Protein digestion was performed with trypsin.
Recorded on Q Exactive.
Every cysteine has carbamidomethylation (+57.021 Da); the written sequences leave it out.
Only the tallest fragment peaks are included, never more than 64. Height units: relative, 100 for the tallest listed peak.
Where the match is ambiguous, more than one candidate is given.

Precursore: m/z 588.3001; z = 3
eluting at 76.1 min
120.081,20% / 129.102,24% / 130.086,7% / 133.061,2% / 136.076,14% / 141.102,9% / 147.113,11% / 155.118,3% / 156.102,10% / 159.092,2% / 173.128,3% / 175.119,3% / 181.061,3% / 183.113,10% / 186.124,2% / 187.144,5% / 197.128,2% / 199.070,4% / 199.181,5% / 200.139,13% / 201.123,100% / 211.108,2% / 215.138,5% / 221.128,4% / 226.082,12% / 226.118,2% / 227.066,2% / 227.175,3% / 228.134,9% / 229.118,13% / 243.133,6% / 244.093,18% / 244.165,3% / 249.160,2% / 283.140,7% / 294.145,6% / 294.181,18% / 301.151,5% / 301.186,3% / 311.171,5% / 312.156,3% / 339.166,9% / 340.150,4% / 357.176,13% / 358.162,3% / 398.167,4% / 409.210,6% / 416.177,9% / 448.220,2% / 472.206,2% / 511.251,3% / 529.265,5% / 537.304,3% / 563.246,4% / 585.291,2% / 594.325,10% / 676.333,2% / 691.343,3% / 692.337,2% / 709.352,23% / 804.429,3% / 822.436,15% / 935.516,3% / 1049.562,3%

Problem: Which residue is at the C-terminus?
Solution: K = lysine.

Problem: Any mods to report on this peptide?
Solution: Yes, list deamidation on N10.

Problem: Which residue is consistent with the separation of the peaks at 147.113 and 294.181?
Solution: A residue mass of 147.068, that of phenylalanine (F), matches the observed gap of 147.068.

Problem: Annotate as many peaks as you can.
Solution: immonium F at 120.081, y1-18 at 129.102, y1-17 at 130.086, y1 at 147.113, internal GK at 186.124, internal IL-28 at 199.181, internal NL-28 at 200.139, a2 at 201.123, b2-18 at 211.108, internal IE-28 at 215.138, internal EN-18 at 226.082, internal IL at 227.175, internal NL at 228.134, b2 at 229.118, internal IE at 243.133, internal EN at 244.093, y2 at 294.181, internal N(deam)GK at 301.151, internal IEN-18 at 339.166, b3-18 at 340.150, internal IEN at 357.176, b3 at 358.162, y3 at 409.210, internal N(deam)GKD at 416.177, internal GKDF at 448.220, b4 at 472.206, y4 at 537.304, b5 at 585.291, y5 at 594.325, y6-18 at 691.343, y6 at 709.352, y7-18 at 804.429, y7 at 822.436, y8 at 935.516, y9 at 1049.562

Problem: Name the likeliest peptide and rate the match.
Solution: DIENLENILN(deam)GKDFK
Probability: 0.99
Alternatives: none found

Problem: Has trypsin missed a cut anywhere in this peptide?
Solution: 1 left uncut: after K12.

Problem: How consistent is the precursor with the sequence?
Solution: Compared with the calculated m/z (588.3001), the error amounts to 0.0 ppm.